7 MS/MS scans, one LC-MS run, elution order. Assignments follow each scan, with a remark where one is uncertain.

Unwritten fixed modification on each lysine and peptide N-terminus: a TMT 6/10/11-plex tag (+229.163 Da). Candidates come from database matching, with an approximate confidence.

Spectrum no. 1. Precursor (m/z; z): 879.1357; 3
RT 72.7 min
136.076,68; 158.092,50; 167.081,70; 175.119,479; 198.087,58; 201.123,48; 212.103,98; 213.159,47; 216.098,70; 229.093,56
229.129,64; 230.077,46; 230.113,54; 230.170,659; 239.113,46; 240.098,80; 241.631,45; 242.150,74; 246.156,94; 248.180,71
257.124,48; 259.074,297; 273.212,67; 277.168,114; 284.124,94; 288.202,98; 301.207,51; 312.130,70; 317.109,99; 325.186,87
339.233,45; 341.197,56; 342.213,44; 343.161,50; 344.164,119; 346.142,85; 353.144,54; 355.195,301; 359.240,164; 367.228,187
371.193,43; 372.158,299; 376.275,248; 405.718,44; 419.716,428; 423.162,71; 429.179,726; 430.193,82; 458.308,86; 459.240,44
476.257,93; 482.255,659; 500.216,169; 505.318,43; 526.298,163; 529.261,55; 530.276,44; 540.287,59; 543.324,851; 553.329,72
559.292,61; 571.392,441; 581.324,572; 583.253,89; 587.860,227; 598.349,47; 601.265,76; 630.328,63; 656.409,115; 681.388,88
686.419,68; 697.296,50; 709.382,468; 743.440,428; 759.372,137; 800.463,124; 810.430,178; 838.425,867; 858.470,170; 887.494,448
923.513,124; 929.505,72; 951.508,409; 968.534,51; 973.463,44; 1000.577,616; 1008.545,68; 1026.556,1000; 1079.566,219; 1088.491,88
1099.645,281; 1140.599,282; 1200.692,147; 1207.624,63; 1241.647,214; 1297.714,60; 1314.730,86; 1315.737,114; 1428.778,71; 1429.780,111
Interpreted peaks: 158.092 (y(1)-17) | 175.119 (y(1)) | 198.087 (int. NT-18) | 201.123 (int. TV) | 213.159 (int. VL) | 216.098 (int. NT) | 229.093 (int. NN) | 229.129 (y(2)-17) | 230.077 (int. ND) | 230.170 (intact tag) | 241.631 (b(2)^2) | 242.150 (int. LQ) | 246.156 (y(2)) | 257.124 (int. QQ) | 317.109 (int. SND) | 339.233 (a(1)) | 342.213 (y(3)-17) | 343.161 (int. DVQ) | 355.195 (b(4)^2) | 359.240 (y(3)) | 367.228 (b(1)) | 371.193 (int. QEL) | 419.716 (b(5)^2) | 430.193 (int. LSND) | 458.308 (y(4)) | 476.257 (b(6)^2) | 482.255 (b(2)) | 540.287 (b(7)^2) | 553.329 (a(3)) | 571.392 (y(5)) | 581.324 (b(3)) | 681.388 (a(4)) | 686.419 (y(6)) | 709.382 (b(4)) | 800.463 (y(7)) | 810.430 (a(5)) | 838.425 (b(5)) | 887.494 (y(8)) | 923.513 (a(6)) | 951.508 (b(6)) | 1000.577 (y(9)) | 1079.566 (b(7)) | 1099.645 (y(10)) | 1200.692 (y(11)) | 1207.624 (b(8)) | 1297.714 (y(12)-17) | 1314.730 (y(12)) | 1315.737 (y(12) iso1) | 1428.778 (y(13)) | 1429.780 (y(13) iso1)
First choice: HDVQELQQNNTVLSNDLVLAR
P(correct): 0.99
Error: -2.9 ppm; Source protein: Huntingtin interacting protein 1 (Hip1, Q8MQJ8)

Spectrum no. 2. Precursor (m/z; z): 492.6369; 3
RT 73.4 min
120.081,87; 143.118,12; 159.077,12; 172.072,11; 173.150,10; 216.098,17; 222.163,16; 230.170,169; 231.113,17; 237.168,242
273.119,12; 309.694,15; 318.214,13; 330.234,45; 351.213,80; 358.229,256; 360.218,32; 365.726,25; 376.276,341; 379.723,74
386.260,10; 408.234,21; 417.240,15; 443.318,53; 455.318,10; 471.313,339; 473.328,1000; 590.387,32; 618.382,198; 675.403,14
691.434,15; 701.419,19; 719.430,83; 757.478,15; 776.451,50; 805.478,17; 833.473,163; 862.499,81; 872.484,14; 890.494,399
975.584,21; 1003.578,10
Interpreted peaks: 120.081 (imm(F)) | 159.077 (int. TG) | 172.072 (int. GGG) | 216.098 (int. TGG) | 230.170 (intact tag) | 237.168 (y(2)^2) | 273.119 (int. TGGG) | 330.234 (a(1)) | 358.229 (b(1)) | 376.276 (y(1)) | 443.318 (a(2)) | 455.318 (y(2)-18) | 471.313 (b(2)) | 473.328 (y(2)) | 590.387 (a(3)) | 618.382 (b(3)) | 691.434 (a(4)) | 701.419 (b(4)-18) | 719.430 (b(4)) | 757.478 (y(6)) | 776.451 (b(5)) | 805.478 (a(6)) | 833.473 (b(6)) | 862.499 (a(7)) | 872.484 (b(7)-18) | 890.494 (b(7)) | 975.584 (a(8)) | 1003.578 (b(8))
First choice: QIFTGGGLPK
P(correct): 0.99
Error: -1.7 ppm; Source protein: Small ribosomal subunit protein mS29 (mRpS29, Q9W253)

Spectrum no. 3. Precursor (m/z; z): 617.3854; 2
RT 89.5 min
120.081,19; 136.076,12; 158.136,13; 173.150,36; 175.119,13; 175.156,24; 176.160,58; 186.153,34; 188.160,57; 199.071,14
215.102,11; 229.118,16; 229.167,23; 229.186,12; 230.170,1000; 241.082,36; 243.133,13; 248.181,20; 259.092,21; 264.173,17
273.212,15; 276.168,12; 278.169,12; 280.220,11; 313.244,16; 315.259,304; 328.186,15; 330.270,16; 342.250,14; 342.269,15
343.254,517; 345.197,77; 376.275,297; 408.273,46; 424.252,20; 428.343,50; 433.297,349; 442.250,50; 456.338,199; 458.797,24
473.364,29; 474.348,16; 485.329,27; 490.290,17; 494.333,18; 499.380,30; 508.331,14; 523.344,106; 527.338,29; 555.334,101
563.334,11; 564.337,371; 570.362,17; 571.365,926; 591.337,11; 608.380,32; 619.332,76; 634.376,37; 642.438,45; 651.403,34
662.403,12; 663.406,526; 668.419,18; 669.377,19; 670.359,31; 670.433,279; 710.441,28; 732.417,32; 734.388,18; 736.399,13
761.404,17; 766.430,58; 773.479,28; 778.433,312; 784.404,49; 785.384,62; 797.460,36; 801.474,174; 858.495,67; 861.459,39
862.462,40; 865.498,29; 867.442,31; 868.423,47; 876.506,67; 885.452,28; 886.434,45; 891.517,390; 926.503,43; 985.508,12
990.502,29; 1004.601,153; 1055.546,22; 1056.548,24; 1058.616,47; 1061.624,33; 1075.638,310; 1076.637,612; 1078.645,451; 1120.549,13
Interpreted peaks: 215.102 (int. DV) | 229.118 (int. LD) | 230.170 (intact tag) | 315.259 (a(1)) | 328.186 (int. LDV) | 343.254 (b(1)) | 376.275 (y(1)) | 428.343 (a(2)) | 433.297 (y(2)) | 456.338 (b(2)) | 564.337 (y(3)) | 571.365 (b(3)) | 608.380 (prec-18^2) | 642.438 (a(4)) | 663.406 (y(4)) | 670.433 (b(4)) | 761.404 (y(5)-17) | 773.479 (a(5)) | 778.433 (y(5)) | 801.474 (b(5)) | 858.495 (b(6)) | 891.517 (y(6))
First choice: LLDVMGK
P(correct): 0.50
Next best: LIDVMGK (prob. 0.50)
Mass alone cannot separate the I and L versions.

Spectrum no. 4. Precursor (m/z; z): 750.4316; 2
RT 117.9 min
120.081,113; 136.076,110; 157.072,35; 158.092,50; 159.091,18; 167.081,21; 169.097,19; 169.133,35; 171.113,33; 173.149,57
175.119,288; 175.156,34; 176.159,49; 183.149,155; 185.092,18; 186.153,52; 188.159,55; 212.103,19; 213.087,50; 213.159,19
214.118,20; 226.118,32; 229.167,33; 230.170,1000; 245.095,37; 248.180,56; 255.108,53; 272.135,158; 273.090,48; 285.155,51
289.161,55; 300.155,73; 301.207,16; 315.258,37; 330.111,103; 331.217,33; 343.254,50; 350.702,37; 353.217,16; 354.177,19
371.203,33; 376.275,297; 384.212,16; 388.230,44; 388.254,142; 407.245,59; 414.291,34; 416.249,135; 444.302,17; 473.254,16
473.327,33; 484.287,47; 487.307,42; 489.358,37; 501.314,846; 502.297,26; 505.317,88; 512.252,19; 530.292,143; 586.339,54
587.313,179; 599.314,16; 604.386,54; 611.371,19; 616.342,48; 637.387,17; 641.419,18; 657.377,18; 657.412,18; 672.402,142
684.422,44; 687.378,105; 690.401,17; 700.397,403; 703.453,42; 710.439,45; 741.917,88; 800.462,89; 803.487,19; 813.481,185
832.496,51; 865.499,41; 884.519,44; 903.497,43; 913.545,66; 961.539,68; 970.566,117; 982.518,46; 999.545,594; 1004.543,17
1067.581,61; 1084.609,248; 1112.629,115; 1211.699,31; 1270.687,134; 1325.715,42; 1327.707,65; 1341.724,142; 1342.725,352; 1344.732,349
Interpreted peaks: 158.092 (y(1)-17) | 159.091 (imm(W)) | 171.113 (int. GL) | 175.119 (y(1)) | 213.159 (int. LV) | 214.118 (int. VN) | 230.170 (intact tag) | 272.135 (y(2)-17) | 285.155 (int. NGL) | 289.161 (y(2)) | 300.155 (int. IAD) | 371.203 (y(3)-17) | 388.230 (y(3)) | 388.254 (a(1)) | 416.249 (b(1)) | 484.287 (y(4)-17) | 501.314 (y(4)) | 502.297 (a(2)) | 530.292 (b(2)) | 587.313 (b(3)) | 599.314 (y(5)-17) | 616.342 (y(5)) | 672.402 (a(4)) | 687.378 (y(6)) | 700.397 (b(4)) | 741.917 (prec-17^2) | 800.462 (y(7)) | 813.481 (b(5)) | 884.519 (b(6)) | 913.545 (y(8)) | 970.566 (y(9)) | 982.518 (b(7)-17) | 999.545 (b(7)) | 1067.581 (y(10)-17) | 1084.609 (y(10)) | 1112.629 (b(8)) | 1211.699 (b(9))
First choice: WNGLIADLVNR
P(correct): 0.99
Error: +1.8 ppm; Source protein: NMDA receptor 2, isoform C (Nmdar2, Q9W581)

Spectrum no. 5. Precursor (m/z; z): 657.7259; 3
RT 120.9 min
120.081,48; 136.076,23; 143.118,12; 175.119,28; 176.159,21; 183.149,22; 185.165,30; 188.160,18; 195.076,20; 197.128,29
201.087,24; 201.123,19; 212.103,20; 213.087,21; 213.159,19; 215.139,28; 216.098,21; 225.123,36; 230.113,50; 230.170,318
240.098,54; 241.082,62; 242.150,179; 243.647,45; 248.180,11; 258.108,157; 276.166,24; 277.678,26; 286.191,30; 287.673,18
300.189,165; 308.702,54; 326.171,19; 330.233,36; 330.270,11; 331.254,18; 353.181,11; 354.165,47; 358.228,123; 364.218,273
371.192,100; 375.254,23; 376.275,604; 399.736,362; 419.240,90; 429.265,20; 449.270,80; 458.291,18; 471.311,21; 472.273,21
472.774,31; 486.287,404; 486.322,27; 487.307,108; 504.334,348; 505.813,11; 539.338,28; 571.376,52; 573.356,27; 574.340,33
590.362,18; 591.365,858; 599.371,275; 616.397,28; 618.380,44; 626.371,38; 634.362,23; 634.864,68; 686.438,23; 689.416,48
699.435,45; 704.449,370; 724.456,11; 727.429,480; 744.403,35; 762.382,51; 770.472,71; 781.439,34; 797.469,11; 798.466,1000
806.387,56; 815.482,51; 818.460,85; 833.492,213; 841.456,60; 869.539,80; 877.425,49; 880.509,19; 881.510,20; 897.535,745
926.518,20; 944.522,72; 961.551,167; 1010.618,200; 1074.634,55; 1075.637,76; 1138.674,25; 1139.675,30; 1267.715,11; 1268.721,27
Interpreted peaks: 185.165 (int. VI-28) | 201.123 (int. LS) | 213.159 (int. VI) | 216.098 (int. SQ) | 230.113 (int. QE-28) | 230.170 (intact tag) | 240.098 (int. QE-18) | 242.150 (int. QL) | 258.108 (int. QE) | 287.673 (y(3)-17^2) | 330.233 (a(1)) | 353.181 (int. IQE-18) | 358.228 (b(1)) | 371.192 (int. IQE) | 376.275 (y(1)) | 458.291 (a(2)) | 472.273 (y(6)-18^2) | 486.287 (b(2)) | 486.322 (y(2)-18) | 487.307 (y(2)-17) | 504.334 (y(2)) | 571.376 (a(3)) | 573.356 (y(3)-18) | 574.340 (y(3)-17) | 591.365 (y(3)) | 599.371 (b(3)) | 686.438 (y(4)-18) | 699.435 (a(4)) | 704.449 (y(4)) | 727.429 (b(4)) | 770.472 (a(5)) | 781.439 (b(5)-17) | 798.466 (b(5)) | 815.482 (y(5)-18) | 833.492 (y(5)) | 869.539 (a(6)) | 880.509 (b(6)-17) | 881.510 (b(6)-17 iso1) | 897.535 (b(6)) | 944.522 (y(6)-17) | 961.551 (y(6)) | 1010.618 (b(7)) | 1074.634 (y(7)) | 1138.674 (b(8)) | 1139.675 (b(8) iso1) | 1267.715 (b(9))
First choice: QQLQAVIQELSQK
P(correct): 0.99
Error: -0.4 ppm; Source protein: LD07624p (Dmel\CG10927, Q7K157)

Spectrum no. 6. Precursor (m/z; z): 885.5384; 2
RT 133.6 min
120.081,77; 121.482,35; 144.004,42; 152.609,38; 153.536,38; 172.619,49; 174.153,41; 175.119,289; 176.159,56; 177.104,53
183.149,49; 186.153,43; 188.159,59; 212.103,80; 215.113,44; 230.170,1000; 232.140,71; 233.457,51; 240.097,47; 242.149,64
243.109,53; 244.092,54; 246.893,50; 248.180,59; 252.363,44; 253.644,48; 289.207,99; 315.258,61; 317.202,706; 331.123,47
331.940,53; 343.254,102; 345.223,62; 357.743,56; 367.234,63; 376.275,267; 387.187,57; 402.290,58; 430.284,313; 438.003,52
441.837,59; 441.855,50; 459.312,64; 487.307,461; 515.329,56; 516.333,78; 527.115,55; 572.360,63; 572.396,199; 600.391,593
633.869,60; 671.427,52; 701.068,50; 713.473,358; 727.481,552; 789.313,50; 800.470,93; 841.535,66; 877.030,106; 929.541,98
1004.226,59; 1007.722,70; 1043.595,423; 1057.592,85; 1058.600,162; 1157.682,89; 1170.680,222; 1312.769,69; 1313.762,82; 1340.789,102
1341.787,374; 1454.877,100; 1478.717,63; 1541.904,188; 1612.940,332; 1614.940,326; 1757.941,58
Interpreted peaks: 175.119 (y(1)) | 215.113 (y(2)-17) | 230.170 (intact tag) | 232.140 (y(2)) | 242.149 (int. LQ) | 289.207 (a(1)) | 317.202 (b(1)) | 331.123 (int. QSD) | 345.223 (y(3)) | 402.290 (a(2)) | 430.284 (b(2)) | 459.312 (a(3)) | 487.307 (b(3)) | 515.329 (y(5)) | 572.396 (a(4)) | 600.391 (b(4)) | 633.869 (y(12)-17^2) | 713.473 (b(5)) | 727.481 (y(7)) | 841.535 (b(6)) | 877.030 (prec-17^2) | 929.541 (y(9)) | 1043.595 (b(8)) | 1057.592 (y(10)) | 1170.680 (y(11)) | 1312.769 (b(11)) | 1313.762 (b(11) iso1) | 1340.789 (y(13))
First choice: SLGLLQSDIVGLIGR
P(correct): 0.50
Next best: SLGLLQSDIVGIIGR (prob. 0.50)
Mass alone cannot separate the I and L versions.

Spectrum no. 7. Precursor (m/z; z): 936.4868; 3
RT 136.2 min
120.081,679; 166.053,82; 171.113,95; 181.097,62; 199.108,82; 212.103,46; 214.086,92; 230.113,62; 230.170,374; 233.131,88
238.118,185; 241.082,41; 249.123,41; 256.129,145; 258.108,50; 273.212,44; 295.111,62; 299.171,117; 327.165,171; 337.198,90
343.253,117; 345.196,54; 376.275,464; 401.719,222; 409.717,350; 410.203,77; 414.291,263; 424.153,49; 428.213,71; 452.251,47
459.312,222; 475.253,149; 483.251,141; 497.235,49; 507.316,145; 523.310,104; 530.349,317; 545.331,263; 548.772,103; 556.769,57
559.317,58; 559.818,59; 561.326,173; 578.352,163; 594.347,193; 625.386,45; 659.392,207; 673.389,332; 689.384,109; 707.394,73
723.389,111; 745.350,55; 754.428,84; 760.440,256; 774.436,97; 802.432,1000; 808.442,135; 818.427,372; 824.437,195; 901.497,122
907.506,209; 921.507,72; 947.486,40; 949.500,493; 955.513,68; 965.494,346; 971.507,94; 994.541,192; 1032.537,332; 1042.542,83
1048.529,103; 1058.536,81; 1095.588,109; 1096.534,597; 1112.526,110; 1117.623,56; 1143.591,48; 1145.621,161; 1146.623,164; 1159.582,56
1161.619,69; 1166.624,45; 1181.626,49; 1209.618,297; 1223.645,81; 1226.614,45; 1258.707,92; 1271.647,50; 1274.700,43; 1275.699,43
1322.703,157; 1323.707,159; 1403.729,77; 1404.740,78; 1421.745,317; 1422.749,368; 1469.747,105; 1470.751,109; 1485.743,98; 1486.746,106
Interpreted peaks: 120.081 (imm(F)) | 212.103 (int. TGA-18) | 230.113 (int. TGA) | 230.170 (intact tag) | 238.118 (int. PTG-18) | 256.129 (int. PTG) | 327.165 (int. PTGA) | 343.253 (b(1)) | 376.275 (y(1)) | 414.291 (b(2)) | 424.153 (int. EFM[+15.9949]) | 428.213 (int. PTGAT) | 459.312 (y(2)-64) | 523.310 (y(2)) | 530.349 (y(3)-64) | 545.331 (b(3)) | 594.347 (y(3)) | 659.392 (y(4)-64) | 673.389 (b(4)) | 723.389 (y(4)) | 760.440 (y(5)-64) | 774.436 (a(5)) | 802.432 (b(5)) | 824.437 (y(5)) | 907.506 (y(6)-64) | 921.507 (a(6)) | 949.500 (b(6)) | 971.507 (y(6)) | 994.541 (y(7)-64) | 1032.537 (b(7)-64) | 1058.536 (y(7)) | 1095.588 (y(8)-64) | 1096.534 (b(7)) | 1145.621 (b(8)-64) | 1146.623 (b(8)-64 iso1) | 1159.582 (y(8)) | 1166.624 (y(9)-64) | 1181.626 (a(8)) | 1209.618 (b(8)) | 1223.645 (y(10)-64) | 1258.707 (b(9)-64) | 1322.703 (b(9)) | 1323.707 (b(9) iso1) | 1421.745 (y(12)-64) | 1422.749 (y(12)-64 iso1) | 1485.743 (y(12)) | 1486.746 (y(12) iso1)
First choice: LAMQEFM[+15.9949]ILPTGATSFTEAM[+15.9949]K
P(correct): 0.35
Next best: LAMQEFM[+15.9949]ILP[+15.9949]TGATSFTEAMK (prob. 0.35); LAM[+15.9949]QEFMILPTGATSFTEAM[+15.9949]K (prob. 0.30)
Positional isomers that this scan does not fully resolve.
Source protein: Enolase (Eno, P15007)

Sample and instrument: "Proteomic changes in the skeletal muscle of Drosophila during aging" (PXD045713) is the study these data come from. Species: Drosophila melanogaster. The study asks how the skeletal muscle proteome of Drosophila changes with age, as part of work on the ubiquitin-conjugating enzyme UBE2D/eff in proteostasis. Thoraces from young (1-week) and old (8-week) male w1118 flies (5 biological replicates each) were TMT-labelled, pooled and fractionated, so every run holds all samples. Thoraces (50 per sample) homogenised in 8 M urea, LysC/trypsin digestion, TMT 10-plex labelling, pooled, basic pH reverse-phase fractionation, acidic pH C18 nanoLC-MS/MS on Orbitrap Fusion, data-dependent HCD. Recorded for this sample: run type: fraction series; strain: w1118; material: thorax (skeletal muscle), male; mixed conditions: age 1 week and 8 weeks; fraction: 10. The sample was digested using trypsin. These are HCD spectra acquired on Orbitrap Fusion.